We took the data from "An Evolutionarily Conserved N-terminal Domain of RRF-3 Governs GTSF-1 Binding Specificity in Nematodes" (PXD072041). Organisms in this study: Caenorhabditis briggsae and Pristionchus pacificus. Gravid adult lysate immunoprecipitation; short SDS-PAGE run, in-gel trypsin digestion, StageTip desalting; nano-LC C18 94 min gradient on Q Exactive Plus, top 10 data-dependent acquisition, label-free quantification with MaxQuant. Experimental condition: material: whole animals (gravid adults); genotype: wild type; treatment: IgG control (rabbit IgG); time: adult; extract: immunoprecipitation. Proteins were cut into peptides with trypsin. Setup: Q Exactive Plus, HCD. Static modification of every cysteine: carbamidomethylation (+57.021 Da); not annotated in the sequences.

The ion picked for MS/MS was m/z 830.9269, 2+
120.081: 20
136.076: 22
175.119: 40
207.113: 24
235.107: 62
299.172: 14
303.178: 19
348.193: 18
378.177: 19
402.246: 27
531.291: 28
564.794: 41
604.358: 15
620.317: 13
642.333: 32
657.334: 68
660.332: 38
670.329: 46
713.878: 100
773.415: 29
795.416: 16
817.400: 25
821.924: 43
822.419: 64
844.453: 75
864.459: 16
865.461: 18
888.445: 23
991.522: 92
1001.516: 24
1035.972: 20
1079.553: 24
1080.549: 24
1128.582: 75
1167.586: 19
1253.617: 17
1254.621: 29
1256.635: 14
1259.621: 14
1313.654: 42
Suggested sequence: AYIGQHFAIEEVQR
Conf.: high
Other candidates: n/a
Modifications: none; Chemical formula: C75H113N21O22; Precursor mass error: +1.4 ppm; Explained intensity: 85%; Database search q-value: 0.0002; Source protein: Acetyl-CoA carboxylase (WBGene00095227, A0A2A6CU41); Protein's organism: Pristionchus pacificus; Neutral mass: 1659.839 Da
What each peak is:
120.08 → immonium F
136.08 → immonium Y
175.12 → y1
207.11 → a2
235.11 → b2
299.17 → internal IGQ
303.18 → y2
348.19 → b3
402.25 → y3
531.29 → y4
564.79 → y9²⁺
620.32 → y10-NH3²⁺
642.33 → a6
657.33 → y11²⁺
660.33 → y5
670.33 → b6
713.88 → y12²⁺
773.42 → y6
795.42 → y13²⁺
817.40 → b7
821.92 → p-H2O²⁺
822.42 → p-NH3²⁺
844.45 → y7
888.45 → b8
991.52 → y8
1001.52 → b9
1128.58 → y9
1256.64 → y10
1259.62 → b11
1313.65 → y11